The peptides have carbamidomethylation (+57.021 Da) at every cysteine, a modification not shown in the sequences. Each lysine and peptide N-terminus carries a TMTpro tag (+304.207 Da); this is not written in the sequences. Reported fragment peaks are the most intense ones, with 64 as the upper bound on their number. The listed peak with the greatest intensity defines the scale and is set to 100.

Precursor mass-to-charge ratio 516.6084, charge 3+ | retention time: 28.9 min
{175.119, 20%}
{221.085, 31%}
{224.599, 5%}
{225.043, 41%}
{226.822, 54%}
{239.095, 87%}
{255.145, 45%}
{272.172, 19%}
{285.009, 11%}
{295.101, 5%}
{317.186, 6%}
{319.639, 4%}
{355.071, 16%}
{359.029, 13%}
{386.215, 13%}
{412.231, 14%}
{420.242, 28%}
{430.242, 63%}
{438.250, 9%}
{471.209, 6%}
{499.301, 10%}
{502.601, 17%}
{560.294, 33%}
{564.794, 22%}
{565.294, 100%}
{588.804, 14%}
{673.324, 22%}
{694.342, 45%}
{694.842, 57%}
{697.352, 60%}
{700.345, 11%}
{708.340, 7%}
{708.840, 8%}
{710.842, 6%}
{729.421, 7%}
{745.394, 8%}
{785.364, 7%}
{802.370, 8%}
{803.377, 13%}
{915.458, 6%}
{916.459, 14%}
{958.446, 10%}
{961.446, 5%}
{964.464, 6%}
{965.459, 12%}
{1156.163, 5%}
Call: DGRIEQDGTPR
Confidence in the match: very high
Alternative assignments: none found
Formula: C57[13C]7H107N19[15N]2O23
Precursor error: +0.6 ppm
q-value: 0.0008
Neutral mass: 1546.803 Da
Residues whose order the peaks leave open: G2-R3, Q6-D7, G8-T9
Peak annotations:
y1	175.119
y2-NH3	255.145
y2	272.172
b3++	317.186
y4-H2O	412.231
b1	420.242
y4	430.242
b5++	438.250
y10++	564.794
y6	673.324
b4-NH3	729.421
y7	802.370
y8	915.458

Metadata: Digestion protease: trypsin. Acquisition instrument: Orbitrap Fusion Lumos.